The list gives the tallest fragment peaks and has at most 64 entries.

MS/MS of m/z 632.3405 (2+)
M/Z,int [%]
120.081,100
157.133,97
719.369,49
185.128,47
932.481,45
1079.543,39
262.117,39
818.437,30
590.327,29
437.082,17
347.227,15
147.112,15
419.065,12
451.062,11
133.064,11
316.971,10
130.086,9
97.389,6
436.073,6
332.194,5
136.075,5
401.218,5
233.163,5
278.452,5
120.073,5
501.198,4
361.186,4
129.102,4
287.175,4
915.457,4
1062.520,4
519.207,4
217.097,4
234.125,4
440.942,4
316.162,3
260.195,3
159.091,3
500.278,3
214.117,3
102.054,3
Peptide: ALFNVEGWSIK [0.99]
Formula: C60H90N14O16
Mass error: +0.4 ppm
Share of listed intensity explained: 82%
Backbone bonds with an ion: 8 of 10
Organism: Saccharomyces cerevisiae
Precursor neutral mass: 1262.666 Da
Order not shown by the fragments: A1-L2, G7-W8
Ions assigned:
m/z 102.054: imm E
m/z 120.081: imm F
m/z 129.102: y1-H2O
m/z 130.086: y1-NH3
m/z 147.112: y1
m/z 157.133: a2
m/z 159.091: imm W
m/z 185.128: b2
m/z 214.117: internal NV
m/z 234.125: internal FN-CO
m/z 260.195: y2
m/z 262.117: internal FN
m/z 332.194: b3
m/z 347.227: y3
m/z 361.186: internal FNV
m/z 590.327: y5
m/z 719.369: y6
m/z 818.437: y7
m/z 915.457: y8-NH3
m/z 932.481: y8
m/z 1062.520: y9-NH3
m/z 1079.543: y9

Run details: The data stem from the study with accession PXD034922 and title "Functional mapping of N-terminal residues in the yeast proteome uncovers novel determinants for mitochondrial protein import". The sample analysed here came from Saccharomyces cerevisiae. The sample: strain: BY4741; material: cells; genotype: ARD1-protein A tagged; treatment: bait Ard1p (NatA); extract: IgG affinity purification of translating ribosomes (sel-TRAP). Digestion of the proteins employed trypsin. Instrument: Q Exactive (fragmentation by HCD).